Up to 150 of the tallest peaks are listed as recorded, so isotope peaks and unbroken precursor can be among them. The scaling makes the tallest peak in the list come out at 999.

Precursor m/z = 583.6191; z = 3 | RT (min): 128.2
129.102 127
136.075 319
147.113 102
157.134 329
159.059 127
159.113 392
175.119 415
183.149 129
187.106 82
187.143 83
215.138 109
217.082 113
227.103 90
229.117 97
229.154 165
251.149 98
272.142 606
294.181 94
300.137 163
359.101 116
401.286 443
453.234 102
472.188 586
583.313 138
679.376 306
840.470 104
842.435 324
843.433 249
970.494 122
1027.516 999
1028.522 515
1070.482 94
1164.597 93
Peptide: (+26)-IC(cam)GDIHGQYYDLLR
ID confidence: good
Next best: -
Mods: an acetaldehyde adduct on the N-terminus and carbamidomethylation on C2
Calculated mass: 1747.8352 Da
Precursor mass error: +0.2 ppm
Intensity explained: 69%
Bond coverage: 9 of 13
Peak identities: 1027.516 [y8] | 272.142 [a2] | 472.188 [b4] | 1028.522 [y8 iso1] | 401.286 [y3] | 175.119 [y1] | 842.435 [y6] | 136.075 [immonium Y] | 679.376 [y5] | 843.433 [y6 iso1] | 300.137 [b2] | 970.494 [y7] | 251.149 [int. IH] | 229.117 [int. DI] | 1070.482 [b9] | 1164.597 [y9]

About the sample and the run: Origin (species): Mus musculus. Sample details: material: whole brain lysate immunoprecipitate; treatment: control IgG IP; extract: gel plug in-gel tryptic digest. For digestion, trypsin was used. The measurements were made on Q Exactive Plus.